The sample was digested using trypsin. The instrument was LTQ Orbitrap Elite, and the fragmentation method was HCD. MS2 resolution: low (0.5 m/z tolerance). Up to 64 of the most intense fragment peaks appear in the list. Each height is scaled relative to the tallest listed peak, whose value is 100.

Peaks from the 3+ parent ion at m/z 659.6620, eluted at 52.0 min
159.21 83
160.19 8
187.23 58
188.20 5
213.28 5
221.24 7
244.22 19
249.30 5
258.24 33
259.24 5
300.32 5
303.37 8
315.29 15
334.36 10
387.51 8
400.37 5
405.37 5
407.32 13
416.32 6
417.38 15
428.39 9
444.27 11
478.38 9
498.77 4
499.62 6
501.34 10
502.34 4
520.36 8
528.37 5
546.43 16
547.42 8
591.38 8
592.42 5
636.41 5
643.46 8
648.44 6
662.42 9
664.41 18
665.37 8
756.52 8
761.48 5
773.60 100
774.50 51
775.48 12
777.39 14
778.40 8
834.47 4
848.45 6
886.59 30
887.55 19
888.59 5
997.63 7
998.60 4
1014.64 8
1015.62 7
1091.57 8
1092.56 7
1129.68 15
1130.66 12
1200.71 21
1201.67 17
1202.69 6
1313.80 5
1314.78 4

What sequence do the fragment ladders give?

With a charge of 3+, the precursor at m/z 659.6620 amounts to 1975.964 Da as a neutral molecule.

y ladder as read from the C-terminus, with water plus a proton (19.018) as the base:
y(n) 303.37: +284.35 = a gap (could be F + H, or H + M(+15.99), or K/Q + R, in either order)
y(n) 417.38: +114.01 = N
y(n) 546.43: +129.05 = E
y(n) 773.60: +227.17 = a gap (could be A + R, or K/Q + V, or L/I + N, in either order)
y(n) 886.59: +112.99 = L/I
y(n) 1014.64: +128.05 = K/Q
y(n) 1129.68: +115.04 = D
y(n) 1200.71: +71.03 = A
y(n) 1313.80: +113.09 = L/I
The last y ion falls 663.17 short of MH+, which corresponds to a gap (residues unknown)

b series, N-terminal end first, starting from the mass of a proton (1.007):
b(n) 187.23: +186.22 = a gap (could be W, or A + D, or E + G, or S + V, in either order)
b(n) 258.24: +71.01 = A
b(n) 444.27: +186.03 = W
b(n) 501.34: +57.07 = G
b(n) 664.41: +163.07 = Y
b(n) 777.39: +112.98 = L/I
b(n) 848.45: +71.06 = A
b(n) 1091.57: +243.12 = a gap (could be D + K/Q, or E + N, or G + W, or R + S, in either order)

Reading, N- to C-terminus: <186.22>AWGYLAD(K/Q)L<227.17>EN<284.35> (unresolved stretches are given as masses). L is written for L/I.

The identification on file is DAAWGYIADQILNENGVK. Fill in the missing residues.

186.22 Da is DA, whose residues add up to 186.064.
227.17 Da is LN, whose residues add up to 227.127.
284.35 Da is GVK, whose residues add up to 284.185.
Peptide mass: 1975.964 Da (calculated).

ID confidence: secure
Fragment ions: 159.21 is immonium W | 187.23 is b2 | 258.24 is b3 | 303.37 is y3 | 387.51 is y7++ | 400.37 is y4-NH3 | 416.32 is a4 | 417.38 is y4 | 444.27 is b4 | 501.34 is b5 | 502.34 is b5 isotope | 528.37 is y5-H2O | 546.43 is y5 | 547.42 is y5 isotope | 636.41 is a6 | 643.46 is y6-NH3 | 648.44 is y12-H2O++ | 664.41 is b6 | 665.37 is b6 isotope | 756.52 is y7-NH3 | 773.60 is y7 | 774.50 is y7 isotope | 777.39 is b7 | 778.40 is b7 isotope | 848.45 is b8 | 886.59 is y8 | 887.55 is y8 isotope | 997.63 is y9-NH3 | 998.60 is y9-NH3 isotope | 1014.64 is y9 | 1015.62 is y9 isotope | 1091.57 is b10 | 1092.56 is b10 isotope | 1129.68 is y10 | 1130.66 is y10 isotope | 1200.71 is y11 | 1201.67 is y11 isotope | 1313.80 is y12 | 1314.78 is y12 isotope